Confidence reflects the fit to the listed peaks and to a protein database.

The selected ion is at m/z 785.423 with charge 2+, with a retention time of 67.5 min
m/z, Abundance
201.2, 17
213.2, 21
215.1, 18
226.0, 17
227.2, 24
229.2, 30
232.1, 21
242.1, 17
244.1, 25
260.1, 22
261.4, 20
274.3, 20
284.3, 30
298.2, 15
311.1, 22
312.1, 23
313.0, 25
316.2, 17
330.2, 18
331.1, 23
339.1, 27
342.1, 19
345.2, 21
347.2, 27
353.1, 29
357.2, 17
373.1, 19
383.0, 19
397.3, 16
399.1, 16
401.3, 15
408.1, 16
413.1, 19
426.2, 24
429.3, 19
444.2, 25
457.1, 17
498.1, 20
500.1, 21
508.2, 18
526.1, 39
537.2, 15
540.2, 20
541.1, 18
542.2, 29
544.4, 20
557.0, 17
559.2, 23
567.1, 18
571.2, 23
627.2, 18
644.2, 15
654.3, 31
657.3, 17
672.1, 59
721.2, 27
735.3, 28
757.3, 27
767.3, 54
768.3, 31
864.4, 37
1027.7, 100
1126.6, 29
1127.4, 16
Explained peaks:
260.1	y2
284.3	b3
330.2	y3-NH3
347.2	y3
401.3	y4-NH3
426.2	b4-H2O
444.2	b4
735.3	y7
864.4	y8
1027.7	y9
1126.6	y10
1127.4	y10 isotope
Sequence: GLLC[Carbamidomethyl]VYEGFLASLK
Probability: 0.99
Modified residues: carbamidomethylation on C4
Molecular formula: C73H116N16O20S
Calculated monoisotopic mass: 1568.8273 Da
Share of listed intensity explained: 24%
Cleavages seen: 7 of 13
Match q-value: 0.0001
From protein: Protein YloV (yloV, O34751)
Protein positions: 191-204
Measured neutral mass: 1568.831 Da

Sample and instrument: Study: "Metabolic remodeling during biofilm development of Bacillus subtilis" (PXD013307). The sample is from Bacillus subtilis subsp. subtilis NCIB 3610 = ATCC 6051 = DSM 10. Experimental condition: strain: NCIB 3610; material: pellicle biofilm cells; time: 32 h. The protease used was trypsin. Fragmentation technique: HCD. Fragments were measured at unit resolution, so match them within 0.5 m/z.